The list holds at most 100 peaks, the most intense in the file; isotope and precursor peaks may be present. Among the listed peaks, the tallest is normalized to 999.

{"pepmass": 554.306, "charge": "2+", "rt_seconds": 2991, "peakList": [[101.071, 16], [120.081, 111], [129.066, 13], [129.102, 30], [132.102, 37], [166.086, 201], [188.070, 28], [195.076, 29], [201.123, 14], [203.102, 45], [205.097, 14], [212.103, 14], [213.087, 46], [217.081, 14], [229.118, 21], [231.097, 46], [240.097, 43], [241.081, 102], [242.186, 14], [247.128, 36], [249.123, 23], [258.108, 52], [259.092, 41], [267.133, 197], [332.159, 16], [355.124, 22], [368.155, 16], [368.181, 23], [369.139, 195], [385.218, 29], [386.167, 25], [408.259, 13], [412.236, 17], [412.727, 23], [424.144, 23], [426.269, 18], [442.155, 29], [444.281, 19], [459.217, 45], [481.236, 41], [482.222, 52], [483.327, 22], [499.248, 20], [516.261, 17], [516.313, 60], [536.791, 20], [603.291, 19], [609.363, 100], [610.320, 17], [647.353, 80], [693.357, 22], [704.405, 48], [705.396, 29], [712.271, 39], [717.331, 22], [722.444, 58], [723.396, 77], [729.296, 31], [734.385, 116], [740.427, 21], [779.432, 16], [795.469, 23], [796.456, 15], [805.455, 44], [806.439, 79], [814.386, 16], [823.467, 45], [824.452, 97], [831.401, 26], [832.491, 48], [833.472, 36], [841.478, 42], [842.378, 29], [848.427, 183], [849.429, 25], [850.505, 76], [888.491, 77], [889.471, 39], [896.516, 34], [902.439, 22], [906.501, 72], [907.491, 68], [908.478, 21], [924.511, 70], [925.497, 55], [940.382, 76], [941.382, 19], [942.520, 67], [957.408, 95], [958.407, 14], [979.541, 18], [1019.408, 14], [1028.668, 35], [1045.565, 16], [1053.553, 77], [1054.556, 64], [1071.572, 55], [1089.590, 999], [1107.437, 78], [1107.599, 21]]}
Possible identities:
1) QEQLKITTF (confidence 0.99)
Modifications: none | Monoisotopic mass: 1106.5972 Da | Intensity explained: 37% | Backbone bonds with an ion: 7 of 8 | From protein: Nuclear pore complex protein Nup155 (NUP155, O75694) | Location: 815-823 | Neutral mass: 1106.597 Da | Order not shown by the fragments: K5-I6
Matched peaks: 166.086 [y1]; 267.133 [y2]; 368.181 [y3]; 609.363 [y5]; 722.444 [y6]; 850.505 [y7]; 979.541 [y8]; 258.108 [b2]; 386.167 [b3]; 499.248 [b4]; 740.427 [b6]; 841.478 [b7]; 942.520 [b8]; 249.123 [y2-H2O]; 832.491 [y7-H2O]; 833.472 [y7-NH3]; 240.097 [b2-H2O]; 241.081 [b2-NH3]; 368.155 [b3-H2O]; 369.139 [b3-NH3]; 481.236 [b4-H2O]; 482.222 [b4-NH3]; 610.320 [b5-NH3]; 723.396 [b6-NH3]; 823.467 [b7-H2O]; 824.452 [b7-NH3]; 412.236 [b7-H2O++]; 412.727 [b7-NH3++]; 924.511 [b8-H2O]; 925.497 [b8-NH3]; 101.071 [a1]; 1107.599 [p]; 444.281 [internal-KITT]; 483.327 [internal-QLKI]; 120.081 [Imm-F]
Further peaks fit a co-eluting peptide: EENSMRLDL, charge 2, m/z 553.76; its peaks: 132.102 [y1]; 247.128 [y2]; 259.092 [b2]; 516.313 [y4]; 647.353 [y5]; 734.385 [y6]; 848.427 [y7]

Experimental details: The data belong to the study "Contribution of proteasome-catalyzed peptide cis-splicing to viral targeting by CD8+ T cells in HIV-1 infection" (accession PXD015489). Derived from Homo sapiens. Experimental condition: strain: C8166; material: T cell line cells; treatment: HIV-1 IIIB infection; extract: HLA class I-bound peptides (W6/32 immunoprecipitation). Take into account that no protease digestion was applied to these peptides. Acquisition was done on Orbitrap Fusion Lumos.